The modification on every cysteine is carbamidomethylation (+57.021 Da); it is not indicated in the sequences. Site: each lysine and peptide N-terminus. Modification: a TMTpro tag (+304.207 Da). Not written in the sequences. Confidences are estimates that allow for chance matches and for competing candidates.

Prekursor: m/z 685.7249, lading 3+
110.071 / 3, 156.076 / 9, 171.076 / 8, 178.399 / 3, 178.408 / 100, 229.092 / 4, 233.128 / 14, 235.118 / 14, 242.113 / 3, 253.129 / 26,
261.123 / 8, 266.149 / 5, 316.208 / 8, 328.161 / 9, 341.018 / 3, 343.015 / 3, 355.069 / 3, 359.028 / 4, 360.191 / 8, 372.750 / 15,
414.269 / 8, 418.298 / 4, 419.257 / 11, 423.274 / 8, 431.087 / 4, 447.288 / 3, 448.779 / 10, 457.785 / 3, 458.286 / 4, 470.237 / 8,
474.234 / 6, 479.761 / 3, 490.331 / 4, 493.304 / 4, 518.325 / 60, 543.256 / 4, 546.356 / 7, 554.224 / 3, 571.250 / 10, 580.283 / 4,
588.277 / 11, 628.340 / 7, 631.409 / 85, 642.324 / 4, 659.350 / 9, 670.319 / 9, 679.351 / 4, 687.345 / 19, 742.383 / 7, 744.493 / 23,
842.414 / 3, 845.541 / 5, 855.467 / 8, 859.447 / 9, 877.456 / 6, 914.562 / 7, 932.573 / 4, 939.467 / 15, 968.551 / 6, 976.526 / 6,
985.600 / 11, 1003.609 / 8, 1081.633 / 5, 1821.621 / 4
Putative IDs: {"NVLITSALPYVNNVPH": 0.99}
Modified residues: only the fixed ones
Intensity explained: 56%
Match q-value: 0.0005
Source protein: Methionine--tRNA ligase, cytoplasmic (MARS1, P56192)
Observed mass: 2054.153 Da
Order not fixed by the main ion series: N12-V14
Peak annotations:
110.071,imm. H
156.076,y1
229.092,NN internal
233.128,PY-CO internal
235.118,y2-H2O
253.129,y2
261.123,PY internal
328.161,VNN internal
360.191,PYV internal
419.257,b1
470.237,y8++
474.234,PYVN internal
490.331,a2
518.325,b2
580.283,y5
588.277,PYVNN internal
631.409,b3
679.351,y6
687.345,PYVNNV internal
744.493,b4
842.414,y7
845.541,b5
914.562,b6-H2O
932.573,b6
939.467,y8
985.600,b7-H2O
1003.609,b7

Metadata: The sample originates from Homo sapiens. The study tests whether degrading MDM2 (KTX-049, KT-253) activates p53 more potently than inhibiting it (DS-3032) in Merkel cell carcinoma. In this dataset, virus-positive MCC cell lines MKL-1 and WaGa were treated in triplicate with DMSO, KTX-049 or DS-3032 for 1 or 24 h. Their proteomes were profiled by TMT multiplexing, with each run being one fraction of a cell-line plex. Enzyme used for proteolysis: trypsin. Data were collected with HCD fragmentation on Orbitrap Fusion Lumos.